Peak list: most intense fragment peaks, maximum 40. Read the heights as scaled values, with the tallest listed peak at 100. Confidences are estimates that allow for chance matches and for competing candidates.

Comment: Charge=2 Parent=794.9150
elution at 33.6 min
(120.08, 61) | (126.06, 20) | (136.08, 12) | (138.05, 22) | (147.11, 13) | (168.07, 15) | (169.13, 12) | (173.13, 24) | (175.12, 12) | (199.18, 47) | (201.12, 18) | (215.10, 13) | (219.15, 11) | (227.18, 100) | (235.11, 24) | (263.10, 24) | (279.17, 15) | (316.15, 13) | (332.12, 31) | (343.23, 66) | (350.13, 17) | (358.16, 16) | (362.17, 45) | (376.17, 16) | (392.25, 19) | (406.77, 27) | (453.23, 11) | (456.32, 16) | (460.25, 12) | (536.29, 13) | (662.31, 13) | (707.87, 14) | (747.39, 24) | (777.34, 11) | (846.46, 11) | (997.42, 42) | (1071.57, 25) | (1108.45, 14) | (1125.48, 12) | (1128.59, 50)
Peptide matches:
* VDFVGPQVGQ(+0.98)ELATK - 90%
Formula: C71H113N17O24
Monoisotopic mass: 1587.8144 Da
Error: +0.6 ppm
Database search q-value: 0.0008
Protein match: Protein-export membrane protein SecF (secF, A0A2S6EXV4)
Position in protein: 118-132
Organism: Legionella pneumophila
Measured neutral mass: 1587.815 Da
Residues whose order the peaks leave open: V1-D2, P6-Q7, G9-T14
Labelled peaks:
F immonium	120.08
y1	147.11
b2	215.10
b3	362.17
y10^2+	536.29
y7	747.39
y8	846.46
y10	1071.57
y11	1128.59

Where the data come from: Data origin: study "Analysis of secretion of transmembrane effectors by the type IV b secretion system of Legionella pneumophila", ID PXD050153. The analysed material came from Legionella pneumophila. The proteins underwent trypsin digestion. How were the spectra acquired? On Q Exactive, using HCD.